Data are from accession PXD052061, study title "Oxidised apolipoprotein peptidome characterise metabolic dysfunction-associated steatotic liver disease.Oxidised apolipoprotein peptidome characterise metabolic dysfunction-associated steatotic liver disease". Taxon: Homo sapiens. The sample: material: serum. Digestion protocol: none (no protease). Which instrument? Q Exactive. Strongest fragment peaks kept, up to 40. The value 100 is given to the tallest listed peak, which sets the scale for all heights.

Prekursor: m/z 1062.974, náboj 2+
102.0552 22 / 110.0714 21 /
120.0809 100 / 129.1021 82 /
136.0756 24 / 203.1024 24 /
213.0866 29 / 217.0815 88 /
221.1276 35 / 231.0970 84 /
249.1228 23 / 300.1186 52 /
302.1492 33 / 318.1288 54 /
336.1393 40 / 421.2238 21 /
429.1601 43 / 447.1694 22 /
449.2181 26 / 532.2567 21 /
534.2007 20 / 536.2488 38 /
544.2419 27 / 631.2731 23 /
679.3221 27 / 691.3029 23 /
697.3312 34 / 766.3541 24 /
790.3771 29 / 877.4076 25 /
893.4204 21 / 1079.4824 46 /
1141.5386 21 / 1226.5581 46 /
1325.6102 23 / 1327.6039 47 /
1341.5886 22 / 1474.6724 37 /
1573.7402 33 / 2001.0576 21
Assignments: 336.14 is y3 +TES, 1341.59 is y12, 249.12 is b2 +TF, 697.33 is b6, 1141.54 is b10, 1327.60 is b12 +GE, 1474.67 is b13 +F, 1573.74 is b14 +V, 217.08 is y2-H2O, 318.13 is y3-H2O, 447.17 is y4-H2O, 534.20 is y5-H2O, 1079.48 is y10-H2O, 532.26 is b5-H2O, 679.32 is b6-H2O, 766.35 is b7-H2O, 221.13 is a2, 203.10 is int ET-CO, 213.09 is int ET-H2O, 231.10 is int ET, 302.15 is int FPG, 449.22 is int FPGF, 536.25 is int PGFFS, 544.24 is int PM(ox)LGE, 102.06 is Imm-E, 120.08 is Imm-F
Rank 1: TFPGFFSPM(ox)LGEFVSETES, probability 90%
Calculated mass: 2123.9398 Da
Share of listed intensity explained: 68%
Bond coverage: 8 of 18